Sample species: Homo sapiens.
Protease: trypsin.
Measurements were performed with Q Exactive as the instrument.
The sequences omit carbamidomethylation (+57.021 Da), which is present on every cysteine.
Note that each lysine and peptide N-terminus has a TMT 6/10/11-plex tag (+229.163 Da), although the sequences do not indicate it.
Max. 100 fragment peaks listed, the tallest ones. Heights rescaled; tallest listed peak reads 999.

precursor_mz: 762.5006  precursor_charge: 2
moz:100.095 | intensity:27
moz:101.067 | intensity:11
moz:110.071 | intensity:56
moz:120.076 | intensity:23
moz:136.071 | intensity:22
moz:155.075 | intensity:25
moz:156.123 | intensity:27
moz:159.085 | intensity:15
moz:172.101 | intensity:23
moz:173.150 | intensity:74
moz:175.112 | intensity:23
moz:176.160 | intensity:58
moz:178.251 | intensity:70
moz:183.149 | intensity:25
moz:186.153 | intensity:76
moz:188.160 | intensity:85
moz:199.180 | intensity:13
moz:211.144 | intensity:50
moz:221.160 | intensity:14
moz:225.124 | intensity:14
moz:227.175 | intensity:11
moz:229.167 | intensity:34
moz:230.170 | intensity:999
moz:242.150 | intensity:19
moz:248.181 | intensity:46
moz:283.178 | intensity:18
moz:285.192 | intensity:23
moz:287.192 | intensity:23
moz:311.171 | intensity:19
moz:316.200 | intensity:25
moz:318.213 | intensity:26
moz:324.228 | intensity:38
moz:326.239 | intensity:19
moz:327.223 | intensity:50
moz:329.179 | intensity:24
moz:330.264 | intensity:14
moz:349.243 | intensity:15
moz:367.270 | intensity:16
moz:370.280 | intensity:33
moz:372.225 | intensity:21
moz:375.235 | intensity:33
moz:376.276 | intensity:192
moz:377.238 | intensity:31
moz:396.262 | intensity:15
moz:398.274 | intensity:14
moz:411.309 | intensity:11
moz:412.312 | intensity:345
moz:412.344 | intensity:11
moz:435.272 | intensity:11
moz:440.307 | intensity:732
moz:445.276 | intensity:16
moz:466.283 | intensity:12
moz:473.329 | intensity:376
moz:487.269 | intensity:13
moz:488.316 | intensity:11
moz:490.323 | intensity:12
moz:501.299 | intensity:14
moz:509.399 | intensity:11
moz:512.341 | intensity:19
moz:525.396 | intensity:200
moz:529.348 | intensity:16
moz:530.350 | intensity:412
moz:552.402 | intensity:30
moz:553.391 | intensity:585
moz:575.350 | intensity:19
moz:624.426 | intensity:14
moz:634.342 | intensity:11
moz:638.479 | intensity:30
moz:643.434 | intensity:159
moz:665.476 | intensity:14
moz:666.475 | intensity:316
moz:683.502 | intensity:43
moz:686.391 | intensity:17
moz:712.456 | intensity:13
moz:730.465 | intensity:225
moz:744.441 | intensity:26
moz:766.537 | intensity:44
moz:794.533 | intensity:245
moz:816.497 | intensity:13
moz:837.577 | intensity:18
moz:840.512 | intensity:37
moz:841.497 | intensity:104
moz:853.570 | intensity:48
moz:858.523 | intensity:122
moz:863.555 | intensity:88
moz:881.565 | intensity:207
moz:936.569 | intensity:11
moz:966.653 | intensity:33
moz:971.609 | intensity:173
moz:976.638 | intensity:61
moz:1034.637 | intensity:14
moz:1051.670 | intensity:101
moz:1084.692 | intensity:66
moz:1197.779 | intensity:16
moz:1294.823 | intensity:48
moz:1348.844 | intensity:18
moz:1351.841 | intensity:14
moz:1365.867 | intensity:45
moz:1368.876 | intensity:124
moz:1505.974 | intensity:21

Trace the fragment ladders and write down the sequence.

The precursor's neutral mass is 1522.987 Da, given m/z 762.5006 and charge 2+.

The y ions, taken from the C-terminus, build up from water plus a proton (19.018):
y1 376.276: +357.258 = K(+229.16)
y2 473.329: +97.053 = P
y3 530.350: +57.021 = G
y4 643.434: +113.084 = L/I
y5 730.465: +87.031 = S
y6 858.523: +128.058 = Q
y7 971.609: +113.086 = L/I
y8 1084.692: +113.083 = L/I
y9 1197.779: +113.087 = L/I
Last y ion to MH+: 326.21 = P with the terminal +229.16

Reading the b ions from the N-terminus, with a proton (1.007) as the start:
b1 327.223: +326.216 = P with the terminal +229.16
b2 440.307: +113.084 = L/I
b3 553.391: +113.084 = L/I
b4 666.475: +113.084 = L/I
b5 794.533: +128.058 = Q
b6 881.565: +87.032 = S
b8 1051.670: +170.105 = a gap that could be A + V, or G + L/I
Interval from the last b ion to the full peptide (MH+ less H2O): 454.31 = a gap that could be K(+229.16) + P

The peptide matched here is PLILQSLGPK; its mass is calculated as 1522.985 Da. The mass differences alone cannot distinguish L from I.

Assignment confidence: 99%
Labelled peaks:
m/z 199.180: internal-LI-CO
m/z 227.175: internal-LI
m/z 230.170: tag ion
m/z 242.150: internal-LQ
m/z 311.171: internal-LQS-H2O
m/z 327.223: b1
m/z 329.179: internal-LQS
m/z 376.276: y1
m/z 412.312: a2
m/z 440.307: b2
m/z 473.329: y2
m/z 512.341: y3-H2O
m/z 525.396: a3
m/z 530.350: y3
m/z 553.391: b3
m/z 638.479: a4
m/z 643.434: y4
m/z 666.475: b4
m/z 712.456: y5-H2O
m/z 730.465: y5
m/z 766.537: a5
m/z 794.533: b5
m/z 840.512: y6-H2O
m/z 841.497: y6-NH3
m/z 853.570: a6
m/z 858.523: y6
m/z 863.555: b6-H2O
m/z 881.565: b6
m/z 971.609: y7
m/z 976.638: b7-H2O
m/z 1034.637: b8-NH3
m/z 1051.670: b8
m/z 1084.692: y8
m/z 1197.779: y9